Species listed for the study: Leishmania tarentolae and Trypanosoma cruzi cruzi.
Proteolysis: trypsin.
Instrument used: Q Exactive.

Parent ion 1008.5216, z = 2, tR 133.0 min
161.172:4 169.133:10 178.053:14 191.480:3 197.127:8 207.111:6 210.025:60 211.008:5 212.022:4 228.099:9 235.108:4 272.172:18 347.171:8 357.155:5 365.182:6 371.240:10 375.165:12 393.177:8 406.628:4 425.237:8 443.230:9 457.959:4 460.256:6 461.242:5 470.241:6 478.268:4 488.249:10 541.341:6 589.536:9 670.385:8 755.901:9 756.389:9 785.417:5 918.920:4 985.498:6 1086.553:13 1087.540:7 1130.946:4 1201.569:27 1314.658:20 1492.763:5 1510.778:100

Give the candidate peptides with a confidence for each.
GTSFLPVIDTAEN(+0.98)EAVVPR
Confidence: 99%

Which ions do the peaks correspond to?
169.133 internal PV-CO; 197.127 internal PV; 207.111 internal SF-CO; 228.099 b3-H2O; 235.108 internal SF; 272.172 y2; 365.182 a4; 371.240 y3; 375.165 b4-H2O; 393.177 b4; 425.237 internal PVID; 488.249 b5-H2O; 541.341 y5; 670.385 y6; 755.901 y14 2+; 785.417 y7; 985.498 y9; 1086.553 y10; 1201.569 y11; 1314.658 y12; 1492.763 y14-H2O; 1510.778 y14

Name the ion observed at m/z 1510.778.
Assignment for m/z 1510.778: y14, i.e. the last 14 residues (PVIDTAENEAVVPR), charge 1+.

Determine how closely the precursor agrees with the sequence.
Using the theoretical m/z of 1008.5178, one obtains an error of +3.7 ppm.

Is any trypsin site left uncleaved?
No, none.

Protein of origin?
Transketolase-like pyrimidine-binding domain-containing protein (ECC02_003655, A0A7J6YAD1, Trypanosoma cruzi), residues 858 to 876.